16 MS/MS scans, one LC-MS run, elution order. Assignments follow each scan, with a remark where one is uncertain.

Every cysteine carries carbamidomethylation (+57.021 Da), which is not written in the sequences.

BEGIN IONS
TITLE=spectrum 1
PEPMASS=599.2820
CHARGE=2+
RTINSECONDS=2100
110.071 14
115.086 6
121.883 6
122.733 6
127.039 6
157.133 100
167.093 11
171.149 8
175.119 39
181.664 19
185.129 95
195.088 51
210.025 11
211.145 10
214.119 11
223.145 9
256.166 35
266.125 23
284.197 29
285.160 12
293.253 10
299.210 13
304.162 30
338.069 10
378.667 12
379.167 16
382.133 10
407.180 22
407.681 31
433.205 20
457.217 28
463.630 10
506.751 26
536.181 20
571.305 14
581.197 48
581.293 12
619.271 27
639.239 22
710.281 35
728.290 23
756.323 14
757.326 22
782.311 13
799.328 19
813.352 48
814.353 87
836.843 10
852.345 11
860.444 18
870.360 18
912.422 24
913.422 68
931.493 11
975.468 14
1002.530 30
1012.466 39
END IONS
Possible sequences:
1. ALAAAAGEDHEAA as its M+1 isotope (prob. 85%)
PTMs: none
Monoisotopic mass: 1195.5469 Da
Share of listed intensity explained: 26%
Order not shown by the fragments: A1-L2, G7-A13
Identified fragments:
728.290	y7
799.328	y8 +A
870.360	y9 +A
185.129	b2 +AL
256.166	b3 +A
710.281	y7-H2O
852.345	y9-H2O
157.133	a2
214.119	internal AAA
110.071	imm H

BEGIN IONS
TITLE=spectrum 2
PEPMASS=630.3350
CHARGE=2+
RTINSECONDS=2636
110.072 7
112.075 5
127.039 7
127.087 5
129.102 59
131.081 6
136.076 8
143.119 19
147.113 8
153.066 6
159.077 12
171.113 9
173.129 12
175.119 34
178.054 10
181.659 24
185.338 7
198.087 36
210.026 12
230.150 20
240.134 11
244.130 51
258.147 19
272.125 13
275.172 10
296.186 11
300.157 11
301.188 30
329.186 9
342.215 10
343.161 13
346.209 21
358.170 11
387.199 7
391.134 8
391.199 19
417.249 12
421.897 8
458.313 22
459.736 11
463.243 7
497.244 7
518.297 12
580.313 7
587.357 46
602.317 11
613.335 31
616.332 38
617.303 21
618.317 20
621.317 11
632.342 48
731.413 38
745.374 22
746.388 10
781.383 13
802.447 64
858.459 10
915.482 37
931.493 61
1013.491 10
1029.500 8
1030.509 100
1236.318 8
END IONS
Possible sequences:
1. ASGLEAVNTAAQK (prob. 99%)
PTMs: none
Monoisotopic mass: 1258.6517 Da
Share of listed intensity explained: 40%
Order not shown by the fragments: A1-S2, G3-L4
Identified fragments:
147.113	y1 +K
275.172	y2 +Q
346.209	y3 +A
417.249	y4 +A
518.297	y5 +T
632.342	y6 +N
731.413	y7 +V
802.447	y8 +A
931.493	y9 +E
159.077	b2 +AS
329.186	b4 +GL
129.102	y1-H2O
258.147	y2-NH3
198.087	b3-H2O
131.081	a2
301.188	a4
244.130	internal TAA
300.157	internal GLE

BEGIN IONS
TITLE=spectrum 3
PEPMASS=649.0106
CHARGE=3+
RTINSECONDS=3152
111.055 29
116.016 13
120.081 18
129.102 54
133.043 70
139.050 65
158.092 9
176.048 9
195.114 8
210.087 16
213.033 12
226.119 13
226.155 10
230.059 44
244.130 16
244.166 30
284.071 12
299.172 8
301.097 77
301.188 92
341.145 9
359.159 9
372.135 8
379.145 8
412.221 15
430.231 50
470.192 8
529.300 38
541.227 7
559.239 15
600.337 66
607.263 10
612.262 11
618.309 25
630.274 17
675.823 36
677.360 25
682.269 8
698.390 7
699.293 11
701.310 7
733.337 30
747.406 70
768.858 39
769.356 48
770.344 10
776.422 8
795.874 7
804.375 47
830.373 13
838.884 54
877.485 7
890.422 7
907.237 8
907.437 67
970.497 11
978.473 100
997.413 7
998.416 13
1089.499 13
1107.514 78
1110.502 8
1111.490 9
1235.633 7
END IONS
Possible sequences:
1. IAERLDQSGPTVSQTVSR as its M+1 isotope (prob. 70%)
Identified fragments:
677.360	y6
776.422	y7 +V
877.485	y8 +T
698.390	b6
970.497	b9 +QSG
158.092	y1-NH3
430.231	y8-H2O^2

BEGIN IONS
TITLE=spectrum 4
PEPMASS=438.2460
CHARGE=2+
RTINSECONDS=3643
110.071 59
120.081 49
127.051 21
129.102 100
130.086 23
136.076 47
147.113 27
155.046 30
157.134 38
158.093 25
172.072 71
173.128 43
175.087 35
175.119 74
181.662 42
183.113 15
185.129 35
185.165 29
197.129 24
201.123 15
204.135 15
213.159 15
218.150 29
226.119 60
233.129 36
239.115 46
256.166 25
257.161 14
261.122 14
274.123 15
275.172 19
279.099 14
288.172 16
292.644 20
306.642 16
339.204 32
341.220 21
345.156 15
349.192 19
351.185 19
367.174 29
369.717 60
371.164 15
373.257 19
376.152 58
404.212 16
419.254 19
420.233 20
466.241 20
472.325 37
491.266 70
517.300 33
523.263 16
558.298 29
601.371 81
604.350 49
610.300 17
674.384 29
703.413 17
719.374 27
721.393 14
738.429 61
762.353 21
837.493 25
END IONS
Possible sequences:
1. GNVLAAMAK as its M+1 isotope (prob. 99%)
PTMs: none
Monoisotopic mass: 873.4742 Da
Share of listed intensity explained: 23%
Order not shown by the fragments: G1-N2
Identified fragments:
147.113	y1 +K
218.150	y2 +A
349.192	y3 +M
420.233	y4 +A
491.266	y5 +A
604.350	y6 +L
703.413	y7 +V
172.072	b2 +GN
129.102	y1-H2O
130.086	y1-NH3
201.123	y2-NH3
155.046	b2-NH3

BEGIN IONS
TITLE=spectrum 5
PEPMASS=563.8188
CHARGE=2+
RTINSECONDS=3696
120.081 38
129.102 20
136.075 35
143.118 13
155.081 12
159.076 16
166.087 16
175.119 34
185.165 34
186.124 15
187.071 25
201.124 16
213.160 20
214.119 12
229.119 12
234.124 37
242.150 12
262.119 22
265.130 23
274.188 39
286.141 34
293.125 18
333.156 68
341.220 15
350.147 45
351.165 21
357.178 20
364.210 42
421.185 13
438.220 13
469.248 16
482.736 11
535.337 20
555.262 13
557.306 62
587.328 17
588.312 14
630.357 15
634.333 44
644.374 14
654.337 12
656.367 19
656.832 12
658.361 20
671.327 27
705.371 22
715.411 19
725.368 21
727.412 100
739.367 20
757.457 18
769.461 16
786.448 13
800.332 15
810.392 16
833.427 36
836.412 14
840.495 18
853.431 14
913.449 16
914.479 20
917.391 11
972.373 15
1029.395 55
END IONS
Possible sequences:
1. VEQLVPADVR as its M+1 isotope (prob. 85%)
PTMs: none
Monoisotopic mass: 1124.6190 Da
Share of listed intensity explained: 14%
Order not shown by the fragments: V1-E2, P6-D8
Identified fragments:
175.119	y1 +R
274.188	y2 +V
557.306	y5 +PAD
656.367	y6 +V
769.461	y7 +L
229.119	b2 +VE
357.178	b3 +Q
201.124	a2

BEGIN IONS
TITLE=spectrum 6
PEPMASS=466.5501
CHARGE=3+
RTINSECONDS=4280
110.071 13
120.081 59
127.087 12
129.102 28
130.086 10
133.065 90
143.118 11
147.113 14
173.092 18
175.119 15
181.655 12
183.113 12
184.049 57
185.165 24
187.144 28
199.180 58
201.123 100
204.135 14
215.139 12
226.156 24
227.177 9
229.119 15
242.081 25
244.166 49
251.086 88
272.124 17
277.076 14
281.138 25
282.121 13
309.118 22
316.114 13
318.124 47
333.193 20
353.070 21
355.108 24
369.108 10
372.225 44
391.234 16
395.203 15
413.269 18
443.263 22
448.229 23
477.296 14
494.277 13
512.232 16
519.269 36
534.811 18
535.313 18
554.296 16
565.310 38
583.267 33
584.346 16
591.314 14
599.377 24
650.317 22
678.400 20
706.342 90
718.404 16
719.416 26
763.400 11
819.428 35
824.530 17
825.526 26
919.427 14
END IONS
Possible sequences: unassigned

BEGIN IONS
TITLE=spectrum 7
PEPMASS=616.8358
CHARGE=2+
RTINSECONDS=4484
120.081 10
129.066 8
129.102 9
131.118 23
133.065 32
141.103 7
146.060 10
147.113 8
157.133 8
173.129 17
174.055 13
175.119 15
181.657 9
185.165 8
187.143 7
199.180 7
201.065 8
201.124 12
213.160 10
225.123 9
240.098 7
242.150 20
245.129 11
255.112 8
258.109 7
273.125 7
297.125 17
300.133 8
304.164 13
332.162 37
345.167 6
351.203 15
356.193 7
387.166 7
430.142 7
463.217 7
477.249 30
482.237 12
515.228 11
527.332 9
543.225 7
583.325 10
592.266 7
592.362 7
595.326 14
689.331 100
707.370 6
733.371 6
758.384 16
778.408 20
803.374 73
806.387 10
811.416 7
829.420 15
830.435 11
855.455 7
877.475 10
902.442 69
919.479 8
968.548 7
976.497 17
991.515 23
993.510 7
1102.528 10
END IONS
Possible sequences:
1. LQNVADAGIFGK (prob. 90%)
PTMs: none
Monoisotopic mass: 1231.6561 Da
Share of listed intensity explained: 15%
Order not shown by the fragments: L1-Q2, D6-I9, F10-G11
Identified fragments:
147.113	y1 +K
351.203	y3 +FG
707.370	y7
778.408	y8 +A
877.475	y9 +V
991.515	y10 +N
242.150	b2 +LQ
356.193	b3 +N
129.102	y1-H2O
225.123	b2-NH3
120.081	imm F

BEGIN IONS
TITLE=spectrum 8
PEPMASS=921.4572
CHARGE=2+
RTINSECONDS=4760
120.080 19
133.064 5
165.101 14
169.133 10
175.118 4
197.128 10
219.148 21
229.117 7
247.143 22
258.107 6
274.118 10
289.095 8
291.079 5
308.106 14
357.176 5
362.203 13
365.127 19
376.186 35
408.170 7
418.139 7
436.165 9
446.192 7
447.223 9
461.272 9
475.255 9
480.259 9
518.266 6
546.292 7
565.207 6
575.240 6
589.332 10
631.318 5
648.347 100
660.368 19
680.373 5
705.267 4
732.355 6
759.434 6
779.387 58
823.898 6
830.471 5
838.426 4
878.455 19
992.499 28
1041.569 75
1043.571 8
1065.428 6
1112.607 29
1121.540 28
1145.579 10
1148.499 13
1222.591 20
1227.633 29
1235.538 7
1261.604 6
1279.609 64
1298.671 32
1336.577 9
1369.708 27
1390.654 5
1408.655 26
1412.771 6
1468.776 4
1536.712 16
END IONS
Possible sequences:
1. PVPVITSPEWSGSESGGR (prob. 75%)
Identified fragments:
175.118	y1 +R
376.186	y4 +SGG
1148.499	y11
1235.538	y12 +S
1336.577	y13 +T
197.128	b2 +PV
575.240	y6-NH3
169.133	a2

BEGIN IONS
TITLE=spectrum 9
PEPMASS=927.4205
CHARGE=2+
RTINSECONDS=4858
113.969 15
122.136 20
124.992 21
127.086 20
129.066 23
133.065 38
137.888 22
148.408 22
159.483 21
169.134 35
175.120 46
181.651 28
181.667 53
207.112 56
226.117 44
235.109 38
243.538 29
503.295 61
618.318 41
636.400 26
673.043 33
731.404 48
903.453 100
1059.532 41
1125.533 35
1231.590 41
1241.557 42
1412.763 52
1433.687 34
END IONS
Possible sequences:
1. SFADSNGDGVGDLDGLASR as its M+1 isotope (prob. 90%)
PTMs: none
Monoisotopic mass: 1851.8235 Da
Share of listed intensity explained: 43%
Order not shown by the fragments: S1-F2, A3-N6, G7-D8, G9-V10, G11-D12, G15-S18
Identified fragments:
175.120	y1 +R
503.295	y5
618.318	y6 +D
731.404	y7 +L
903.453	y9 +GD
1059.532	y11 +GV
1231.590	y13 +GD
235.109	b2 +SF
207.112	a2

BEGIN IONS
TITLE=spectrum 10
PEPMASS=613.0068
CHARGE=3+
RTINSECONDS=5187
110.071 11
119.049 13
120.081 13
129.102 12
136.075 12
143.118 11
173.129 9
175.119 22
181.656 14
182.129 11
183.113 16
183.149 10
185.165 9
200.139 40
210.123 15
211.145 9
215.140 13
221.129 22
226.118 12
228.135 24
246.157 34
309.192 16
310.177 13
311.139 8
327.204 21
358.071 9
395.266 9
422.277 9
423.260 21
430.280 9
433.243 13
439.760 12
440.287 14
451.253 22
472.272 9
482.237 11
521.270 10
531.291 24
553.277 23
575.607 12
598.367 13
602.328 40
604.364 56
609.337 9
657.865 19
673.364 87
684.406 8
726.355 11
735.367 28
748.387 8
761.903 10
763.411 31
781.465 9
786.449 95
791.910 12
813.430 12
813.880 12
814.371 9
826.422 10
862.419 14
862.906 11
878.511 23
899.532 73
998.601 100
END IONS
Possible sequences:
1. LTAYVAGGPQPPPVAELR as its M+1 isotope (prob. 85%)
PTMs: none
Monoisotopic mass: 1834.9941 Da
Share of listed intensity explained: 8%
Order not shown by the fragments: L1-T2, A3-A6, G7-Q10, P13-L17
Identified fragments:
175.119	y1 +R
684.406	y6
781.465	y7 +P
878.511	y8 +P
439.760	y8^2
609.337	y12^2
215.140	b2 +LT
136.075	imm Y

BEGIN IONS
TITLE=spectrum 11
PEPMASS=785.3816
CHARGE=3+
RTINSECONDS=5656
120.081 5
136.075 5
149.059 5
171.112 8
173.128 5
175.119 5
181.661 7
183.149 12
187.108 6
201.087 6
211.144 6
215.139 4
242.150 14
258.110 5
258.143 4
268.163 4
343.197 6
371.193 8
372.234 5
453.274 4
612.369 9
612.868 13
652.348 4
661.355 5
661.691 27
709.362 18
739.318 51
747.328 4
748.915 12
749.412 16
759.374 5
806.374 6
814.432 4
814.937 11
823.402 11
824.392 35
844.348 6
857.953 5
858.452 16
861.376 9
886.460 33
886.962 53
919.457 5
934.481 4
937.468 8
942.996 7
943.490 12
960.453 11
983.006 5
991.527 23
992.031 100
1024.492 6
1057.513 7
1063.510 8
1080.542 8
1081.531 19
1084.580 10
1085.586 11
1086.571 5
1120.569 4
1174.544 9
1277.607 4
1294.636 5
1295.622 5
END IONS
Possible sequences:
1. LENNEFNVVDVGSLN[+0.9840]GTYVNR (prob. 99%)
PTMs: deamidation on N15
Monoisotopic mass: 2353.1186 Da
Share of listed intensity explained: 25%
Order not shown by the fragments: L1-F6, T17-N20
Identified fragments:
175.119	y1 +R
652.348	y5
709.362	y6 +G
824.392	y7 +N[+0.9840]
937.468	y8 +L
1024.492	y9 +S
1081.531	y10 +G
1295.622	y12 +DV
747.328	b6
861.376	b7 +N
960.453	b8 +V
1174.544	b10 +VD
806.374	y7-H2O
919.457	y8-H2O
1063.510	y10-H2O
1277.607	y12-H2O
844.348	b7-NH3
215.139	a2
258.143	internal GSL
371.193	internal VDVG
120.081	imm F
136.075	imm Y

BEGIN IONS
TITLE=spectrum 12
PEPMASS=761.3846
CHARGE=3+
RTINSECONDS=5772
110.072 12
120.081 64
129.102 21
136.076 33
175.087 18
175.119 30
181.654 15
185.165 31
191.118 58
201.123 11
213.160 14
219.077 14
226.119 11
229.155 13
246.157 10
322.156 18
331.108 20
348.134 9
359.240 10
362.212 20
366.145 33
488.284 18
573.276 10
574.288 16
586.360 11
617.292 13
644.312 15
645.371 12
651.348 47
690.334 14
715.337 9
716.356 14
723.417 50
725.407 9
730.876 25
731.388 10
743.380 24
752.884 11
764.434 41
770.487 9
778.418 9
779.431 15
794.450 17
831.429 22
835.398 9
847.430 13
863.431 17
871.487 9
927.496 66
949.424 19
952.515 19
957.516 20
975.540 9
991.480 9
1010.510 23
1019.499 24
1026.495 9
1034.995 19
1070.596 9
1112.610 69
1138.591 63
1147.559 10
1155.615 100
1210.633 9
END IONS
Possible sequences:
1. SHAEPPCLGYVLYAPPSAVPR as its M+1 isotope (prob. 75%)
Identified fragments:
175.119	y1 +R
723.417	y7
362.212	y7^2
794.450	y8 +A
957.516	y9 +Y
1070.596	y10 +L
949.424	b9
110.072	imm H
136.076	imm Y

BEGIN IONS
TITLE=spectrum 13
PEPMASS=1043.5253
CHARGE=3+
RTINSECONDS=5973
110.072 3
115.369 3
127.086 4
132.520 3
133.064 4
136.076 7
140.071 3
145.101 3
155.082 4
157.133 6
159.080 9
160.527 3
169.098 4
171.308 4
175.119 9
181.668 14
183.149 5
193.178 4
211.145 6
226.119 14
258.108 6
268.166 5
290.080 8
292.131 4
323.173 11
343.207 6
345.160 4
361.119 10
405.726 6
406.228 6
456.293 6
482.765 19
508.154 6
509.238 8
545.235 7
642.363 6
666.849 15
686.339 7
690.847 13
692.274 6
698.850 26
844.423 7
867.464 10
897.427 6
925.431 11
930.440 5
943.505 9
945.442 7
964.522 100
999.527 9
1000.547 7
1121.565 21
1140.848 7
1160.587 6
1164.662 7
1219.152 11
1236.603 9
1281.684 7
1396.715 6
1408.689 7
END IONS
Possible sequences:
1. AICEAM[+15.9949]PGPQIHVDVTDLSIPGPAGEIPAR as its M+1 isotope (prob. 90%)
PTMs: oxidation on M6
Monoisotopic mass: 3126.5478 Da
Share of listed intensity explained: 46%
Order not shown by the fragments: A1-C3, E4-A5, P7-I20, P23-A24, G25-E26, P28-A29
Identified fragments:
175.119	y1 +R
343.207	y3 +PA
456.293	y4 +I
642.363	y6 +GE
405.726	y8^2 +PA
867.464	y9 +G
964.522	y10 +P
482.765	y10^2
345.160	b3 +AIC
545.235	b5 +EA
692.274	b6 +M[+15.9949]
157.133	a2
226.119	internal GPA
258.108	internal AGE
268.166	internal IPG
323.173	internal PGPA
361.119	internal CEA
508.154	internal CEAM[+15.9949]
509.238	internal PGPAGE
110.072	imm H
406.228	y8^2 iso1

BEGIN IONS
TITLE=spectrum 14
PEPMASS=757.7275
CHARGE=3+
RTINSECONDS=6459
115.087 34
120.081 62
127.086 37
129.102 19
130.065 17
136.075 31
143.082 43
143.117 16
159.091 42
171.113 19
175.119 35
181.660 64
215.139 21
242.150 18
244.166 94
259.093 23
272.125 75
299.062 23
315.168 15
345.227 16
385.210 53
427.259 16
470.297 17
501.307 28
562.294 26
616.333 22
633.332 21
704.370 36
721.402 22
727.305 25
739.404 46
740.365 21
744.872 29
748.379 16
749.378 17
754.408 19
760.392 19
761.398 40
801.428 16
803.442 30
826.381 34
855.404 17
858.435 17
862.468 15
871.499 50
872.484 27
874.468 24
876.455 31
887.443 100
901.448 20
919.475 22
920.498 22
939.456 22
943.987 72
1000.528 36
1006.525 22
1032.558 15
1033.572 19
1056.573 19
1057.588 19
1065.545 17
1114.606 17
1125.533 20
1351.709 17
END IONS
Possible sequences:
1. AAEILGVEHTW[+31.9898]LGFVDSGLPK (prob. 85%)
PTMs: dioxidation on W11
Monoisotopic mass: 2270.1583 Da
Share of listed intensity explained: 46%
Order not shown by the fragments: G6-E8, T10-W11, F14-V15, S17-L19, P20-K21
Identified fragments:
244.166	y2 +PK
501.307	y5 +SGL
616.333	y6 +D
862.468	y8 +FV
919.475	y9 +G
1032.558	y10 +L
1351.709	y12 +TW[+31.9898]
744.872	y13^2 +H
887.443	y16^2 +GVE
943.987	y17^2 +L
1000.528	y18^2 +I
143.082	b2 +AA
272.125	b3 +E
385.210	b4 +I
920.498	b9
129.102	y1-H2O
242.150	y5-H2O^2
115.087	a2
143.117	internal LG-CO
171.113	internal LG
427.259	internal AEIL
120.081	imm F
159.091	imm W

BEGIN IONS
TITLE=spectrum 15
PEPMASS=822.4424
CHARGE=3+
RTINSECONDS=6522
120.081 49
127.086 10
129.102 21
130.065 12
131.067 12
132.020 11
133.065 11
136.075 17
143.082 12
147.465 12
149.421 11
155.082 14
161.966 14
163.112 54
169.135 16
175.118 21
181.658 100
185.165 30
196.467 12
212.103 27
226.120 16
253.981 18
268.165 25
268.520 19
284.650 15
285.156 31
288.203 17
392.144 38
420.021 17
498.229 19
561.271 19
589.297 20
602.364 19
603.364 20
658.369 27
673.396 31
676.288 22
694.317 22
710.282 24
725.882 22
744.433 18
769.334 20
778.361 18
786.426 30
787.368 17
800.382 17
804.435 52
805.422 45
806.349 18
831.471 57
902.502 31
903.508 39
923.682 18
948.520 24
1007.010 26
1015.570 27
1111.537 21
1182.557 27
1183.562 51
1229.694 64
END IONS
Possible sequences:
1. AAGVDVDPLDTGAPVAIASAAAVSGLR as its M+1 isotope (prob. 90%)
PTMs: none
Monoisotopic mass: 2463.2969 Da
Share of listed intensity explained: 31%
Order not shown by the fragments: G3-G12, P14-A16, A22-G25
Identified fragments:
175.118	y1 +R
288.203	y2 +L
602.364	y6
673.396	y7 +A
744.433	y8 +A
831.471	y9 +S
902.502	y10 +A
1015.570	y11 +I
143.082	b2 +AA
1111.537	b12
1182.557	b13 +A
805.422	y18-NH3^2
226.120	internal GAP
268.165	internal APV
603.364	y6 iso1
903.508	y10 iso1
1183.562	b13 iso1

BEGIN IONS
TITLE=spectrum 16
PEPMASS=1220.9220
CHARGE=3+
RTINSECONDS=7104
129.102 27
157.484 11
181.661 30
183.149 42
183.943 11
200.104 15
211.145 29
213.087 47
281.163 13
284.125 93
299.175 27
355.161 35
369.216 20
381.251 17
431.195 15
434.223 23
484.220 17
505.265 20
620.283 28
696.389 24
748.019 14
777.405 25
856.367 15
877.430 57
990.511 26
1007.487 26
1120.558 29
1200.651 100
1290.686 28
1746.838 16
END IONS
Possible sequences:
1. DEKPEWATFDEDLPDALEGTSIPLLGLSDASEAK as its M+1 isotope (prob. 60%)
Identified fragments:
434.223	y4
505.265	y5 +A
620.283	y6 +D
877.430	y9 +GLS
990.511	y10 +L
1200.651	y12 +PL
856.367	b7
129.102	y1-H2O
355.161	b3-H2O
284.125	internal PDA
381.251	internal PLLG
484.220	internal PEWA

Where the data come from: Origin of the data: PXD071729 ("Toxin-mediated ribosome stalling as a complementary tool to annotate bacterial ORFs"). Source species: Mycobacterium tuberculosis H37Rv. The sample was digested using trypsin. The instrument was Orbitrap Eclipse.